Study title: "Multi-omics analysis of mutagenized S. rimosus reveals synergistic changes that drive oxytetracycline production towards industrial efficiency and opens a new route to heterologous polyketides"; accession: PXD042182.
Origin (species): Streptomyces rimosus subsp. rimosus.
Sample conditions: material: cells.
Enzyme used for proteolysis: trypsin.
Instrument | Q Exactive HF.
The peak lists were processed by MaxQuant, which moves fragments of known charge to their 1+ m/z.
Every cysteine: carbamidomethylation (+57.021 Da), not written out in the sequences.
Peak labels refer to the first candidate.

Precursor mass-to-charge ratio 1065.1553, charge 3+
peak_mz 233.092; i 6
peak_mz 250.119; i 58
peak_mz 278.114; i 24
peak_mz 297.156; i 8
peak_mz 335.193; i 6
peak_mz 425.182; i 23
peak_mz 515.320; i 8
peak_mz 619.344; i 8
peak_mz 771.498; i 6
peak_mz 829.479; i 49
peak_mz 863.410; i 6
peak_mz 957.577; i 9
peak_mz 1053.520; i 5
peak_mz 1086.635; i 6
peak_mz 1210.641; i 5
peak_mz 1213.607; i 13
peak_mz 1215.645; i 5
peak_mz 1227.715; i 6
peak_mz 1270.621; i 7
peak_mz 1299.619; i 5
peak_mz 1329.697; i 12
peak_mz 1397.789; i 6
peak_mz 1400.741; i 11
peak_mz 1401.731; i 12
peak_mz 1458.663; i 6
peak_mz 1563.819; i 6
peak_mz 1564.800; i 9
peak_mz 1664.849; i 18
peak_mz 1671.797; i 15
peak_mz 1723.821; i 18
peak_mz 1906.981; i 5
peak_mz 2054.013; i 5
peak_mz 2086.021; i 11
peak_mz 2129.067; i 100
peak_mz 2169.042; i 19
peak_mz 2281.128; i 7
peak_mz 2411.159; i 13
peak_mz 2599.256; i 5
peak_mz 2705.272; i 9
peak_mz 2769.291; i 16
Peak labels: 619.344 (y7) | 829.479 (y9 +PL) | 957.577 (y10 +K) | 1086.635 (y11 +E) | 1215.645 (y12 +E) | 1329.697 (y13 +N) | 1400.741 (y14 +A) | 1563.819 (y15 +Y) | 1664.849 (y16 +T) | 1906.981 (y18 +EL) | 2054.013 (y19 +M[Oxidation]) | 2169.042 (y20 +D) | 2411.159 (y22 +EL) | 1270.621 (y23++ +E) | 2769.291 (y26 +GDG) | 1458.663 (y27++ +F) | 278.114 (b2 +NY) | 425.182 (b3 +F) | 2705.272 (y26-CH4SO) | 250.119 (a2)
Suggested sequence: NYFGDGEELDM[Oxidation]ELTYANEEKPLGTAGSVK
Match probability: 99%
Runners-up: n/a
Calculated mass: 3192.4445 Da
Order not shown by the fragments: N1-Y2, G4-G6, E8-L9, E12-L13, P21-L22, G23-K29